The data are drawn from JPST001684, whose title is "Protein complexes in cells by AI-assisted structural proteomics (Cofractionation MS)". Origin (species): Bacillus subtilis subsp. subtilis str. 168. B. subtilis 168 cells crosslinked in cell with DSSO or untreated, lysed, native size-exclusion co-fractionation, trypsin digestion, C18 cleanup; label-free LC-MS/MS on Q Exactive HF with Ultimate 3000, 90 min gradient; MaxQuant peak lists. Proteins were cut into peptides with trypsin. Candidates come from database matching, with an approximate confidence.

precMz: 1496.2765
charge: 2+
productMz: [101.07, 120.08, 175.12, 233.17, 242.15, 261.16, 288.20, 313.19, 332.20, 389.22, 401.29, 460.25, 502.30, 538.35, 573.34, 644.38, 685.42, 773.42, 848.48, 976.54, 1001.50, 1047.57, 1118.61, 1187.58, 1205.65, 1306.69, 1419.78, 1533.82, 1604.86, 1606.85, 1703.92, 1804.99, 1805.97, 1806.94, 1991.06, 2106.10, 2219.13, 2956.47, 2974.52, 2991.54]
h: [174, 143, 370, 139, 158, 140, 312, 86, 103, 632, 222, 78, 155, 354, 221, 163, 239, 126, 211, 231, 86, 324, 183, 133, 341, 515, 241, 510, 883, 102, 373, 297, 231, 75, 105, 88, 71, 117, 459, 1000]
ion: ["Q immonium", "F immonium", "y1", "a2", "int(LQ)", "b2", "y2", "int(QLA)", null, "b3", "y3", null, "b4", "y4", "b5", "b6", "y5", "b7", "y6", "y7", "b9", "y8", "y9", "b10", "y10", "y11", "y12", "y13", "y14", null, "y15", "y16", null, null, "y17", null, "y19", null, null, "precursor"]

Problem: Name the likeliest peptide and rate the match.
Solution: {"FLQLAAENNWTVANLTSAAQYFHILR": "99%"}